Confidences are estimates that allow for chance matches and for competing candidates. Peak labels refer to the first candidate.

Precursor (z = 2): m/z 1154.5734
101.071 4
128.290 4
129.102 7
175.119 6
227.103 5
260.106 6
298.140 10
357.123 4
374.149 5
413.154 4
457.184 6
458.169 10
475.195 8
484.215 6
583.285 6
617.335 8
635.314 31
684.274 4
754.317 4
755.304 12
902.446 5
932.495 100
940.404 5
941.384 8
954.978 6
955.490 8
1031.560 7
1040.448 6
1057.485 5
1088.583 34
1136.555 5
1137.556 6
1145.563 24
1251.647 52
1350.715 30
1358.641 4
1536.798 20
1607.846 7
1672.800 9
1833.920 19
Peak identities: 101.07 a1, 175.12 y1, 227.10 int(PE), 260.11 b2, 298.14 int(PEA), 357.12 b3-NH3, 374.15 b3, 457.18 b4-H2O, 458.17 b4-NH3, 475.20 b4, 484.22 int(PEAW), 583.29 int(PEAWV), 617.34 y7, 684.27 b6-NH3, 754.32 b7-H2O, 755.30 b7-NH3, 932.50 y10, 940.40 b8-H2O, 941.38 b8-NH3, 1031.56 y11, 1040.45 b9-NH3, 1057.49 b9, 1088.58 y12, 1145.56 precursor-H2O(2+), 1251.65 y13, 1350.72 y14, 1536.80 y15, 1607.85 y16, 1833.92 y18
ID: QMNTPEAWVYGVPAFGGVASAR (0.90)
Modified residues: none | Chemical formula: C104H154N28O30S | Monoisotopic mass: 2307.1106 Da | Precursor mass error: +9.4 ppm | Backbone bonds with an ion: 12 of 21 | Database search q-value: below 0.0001 | Source protein: Beta-lactamase (Amuc_0106, B2ULQ7) | Location: 234-255 | Organism: Akkermansia muciniphila | Measured neutral mass: 2307.132 Da | Residues the ladder does not order: Q1-M2, P5-E6, P13-F15, G16-A21

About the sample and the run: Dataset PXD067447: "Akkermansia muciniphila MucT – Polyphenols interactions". Source organism: Akkermansia muciniphila ATCC BAA-835. Sample details: strain: MucT (ATCC BAA-835); material: cells; medium: basal medium; treatment: vehicle control; time: 21 h. Digestion of the proteins employed trypsin. The spectra come from Orbitrap Exploris 480, and fragmentation was by HCD.